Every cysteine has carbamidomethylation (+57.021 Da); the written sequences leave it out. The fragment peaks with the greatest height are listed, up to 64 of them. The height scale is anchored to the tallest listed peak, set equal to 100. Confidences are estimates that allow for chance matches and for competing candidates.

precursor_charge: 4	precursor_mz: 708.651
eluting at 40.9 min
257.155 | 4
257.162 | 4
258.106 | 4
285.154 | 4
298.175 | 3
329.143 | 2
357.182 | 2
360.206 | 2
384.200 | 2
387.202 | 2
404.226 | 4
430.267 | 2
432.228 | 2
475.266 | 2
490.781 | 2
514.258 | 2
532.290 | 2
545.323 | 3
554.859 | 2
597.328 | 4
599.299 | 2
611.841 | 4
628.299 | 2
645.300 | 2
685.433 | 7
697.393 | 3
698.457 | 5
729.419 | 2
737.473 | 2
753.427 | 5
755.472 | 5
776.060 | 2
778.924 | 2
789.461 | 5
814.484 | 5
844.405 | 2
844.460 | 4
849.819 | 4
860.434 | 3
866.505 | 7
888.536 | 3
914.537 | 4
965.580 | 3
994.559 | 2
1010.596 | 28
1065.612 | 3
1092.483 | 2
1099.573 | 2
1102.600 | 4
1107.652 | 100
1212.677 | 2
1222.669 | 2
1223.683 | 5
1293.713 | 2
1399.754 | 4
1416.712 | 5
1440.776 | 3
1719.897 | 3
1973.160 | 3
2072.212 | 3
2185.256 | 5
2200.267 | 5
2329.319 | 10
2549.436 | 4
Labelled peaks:
430.267 → y4
685.433 → y6 +VR
814.484 → y7 +E
1010.596 → y9 +PV
1107.652 → y10 +P
1222.669 → y11 +D
611.841 → y11^2
753.427 → y14^2 +GLI
1973.160 → y18
2072.212 → y19 +V
2200.267 → y20 +Q
2329.319 → y21 +E
849.819 → y23^3 +FA
285.154 → b4
432.228 → b5 +F
545.323 → y10-H2O^2
257.162 → a4
404.226 → a5
258.106 → internal-EQ
329.143 → internal-AEQ
Best match: AGGVFAEQVIRPTGLIDPPVEVRPVSK
Est. probability: 99%
Next best: none
Modifications: none | Chemical formula: C128H211N35O37 | Calculated mass: 2830.5705 Da | Cleavages seen: 13 of 26 | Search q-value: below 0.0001 | Protein's organism: Caulobacter vibrioides | Order taken from the database: A1-V4, I10-T13, G14-I16, P19-V20, V22-R23, P24-K27

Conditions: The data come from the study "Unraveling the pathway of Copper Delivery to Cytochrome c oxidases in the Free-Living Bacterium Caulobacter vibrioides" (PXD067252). Species of origin: Caulobacter vibrioides NA1000. Conditions of this sample: strain: NA1000; material: whole cells. Digest: trypsin. Measured on timsTOF Pro.